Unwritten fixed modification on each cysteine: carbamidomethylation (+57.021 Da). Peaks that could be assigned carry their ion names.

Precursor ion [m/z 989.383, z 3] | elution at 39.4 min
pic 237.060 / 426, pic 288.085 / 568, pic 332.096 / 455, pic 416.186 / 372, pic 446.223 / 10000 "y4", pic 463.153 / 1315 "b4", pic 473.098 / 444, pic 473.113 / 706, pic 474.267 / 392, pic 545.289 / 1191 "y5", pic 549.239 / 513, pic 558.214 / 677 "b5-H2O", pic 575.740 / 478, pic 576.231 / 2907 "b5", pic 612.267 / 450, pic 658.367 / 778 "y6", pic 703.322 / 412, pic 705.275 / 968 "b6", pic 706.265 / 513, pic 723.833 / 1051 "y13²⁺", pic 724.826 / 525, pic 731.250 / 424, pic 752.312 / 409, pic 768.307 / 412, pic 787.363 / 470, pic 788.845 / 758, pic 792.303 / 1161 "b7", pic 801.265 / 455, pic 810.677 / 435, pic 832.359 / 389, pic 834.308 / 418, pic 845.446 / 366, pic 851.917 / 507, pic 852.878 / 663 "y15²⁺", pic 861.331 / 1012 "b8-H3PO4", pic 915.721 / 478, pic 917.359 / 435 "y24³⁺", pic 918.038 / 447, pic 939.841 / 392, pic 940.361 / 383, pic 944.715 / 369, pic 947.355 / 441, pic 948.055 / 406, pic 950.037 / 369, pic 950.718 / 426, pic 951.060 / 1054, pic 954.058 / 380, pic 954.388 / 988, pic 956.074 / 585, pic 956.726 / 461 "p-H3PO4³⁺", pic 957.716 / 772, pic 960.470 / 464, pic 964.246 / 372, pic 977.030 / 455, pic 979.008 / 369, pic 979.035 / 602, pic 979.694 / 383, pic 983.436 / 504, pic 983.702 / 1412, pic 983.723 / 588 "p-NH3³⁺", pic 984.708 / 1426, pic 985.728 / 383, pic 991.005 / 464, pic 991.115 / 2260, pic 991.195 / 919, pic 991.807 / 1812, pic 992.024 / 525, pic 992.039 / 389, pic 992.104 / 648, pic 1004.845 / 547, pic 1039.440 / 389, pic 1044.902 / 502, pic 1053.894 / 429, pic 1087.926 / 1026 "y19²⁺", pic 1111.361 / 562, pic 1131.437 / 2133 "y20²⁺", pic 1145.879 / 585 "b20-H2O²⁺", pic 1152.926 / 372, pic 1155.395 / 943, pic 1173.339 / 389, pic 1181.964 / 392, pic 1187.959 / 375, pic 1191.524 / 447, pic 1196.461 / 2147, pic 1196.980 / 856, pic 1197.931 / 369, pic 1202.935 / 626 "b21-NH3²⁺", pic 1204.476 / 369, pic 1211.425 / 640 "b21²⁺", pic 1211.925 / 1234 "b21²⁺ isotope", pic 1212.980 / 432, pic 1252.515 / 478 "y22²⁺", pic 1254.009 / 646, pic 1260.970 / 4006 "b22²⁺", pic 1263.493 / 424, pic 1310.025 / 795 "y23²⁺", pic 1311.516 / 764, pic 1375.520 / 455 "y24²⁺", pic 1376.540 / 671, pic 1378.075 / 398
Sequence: DTMDLESS(ph)SSEEEKEDDDDALVPDSK 0.35 or DTMDLESSS(ph)SEEEKEDDDDALVPDSK 0.25 or DTMDLESSSS(ph)EEEKEDDDDALVPDSK 0.25
These differ only in where the modification sits.
Measured neutral mass: 2965.127 Da

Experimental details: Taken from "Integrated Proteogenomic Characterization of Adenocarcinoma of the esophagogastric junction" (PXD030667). The sample derives from Homo sapiens. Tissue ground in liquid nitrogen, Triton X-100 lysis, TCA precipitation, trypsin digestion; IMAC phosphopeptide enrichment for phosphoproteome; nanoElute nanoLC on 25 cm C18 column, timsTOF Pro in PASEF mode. Digest: trypsin.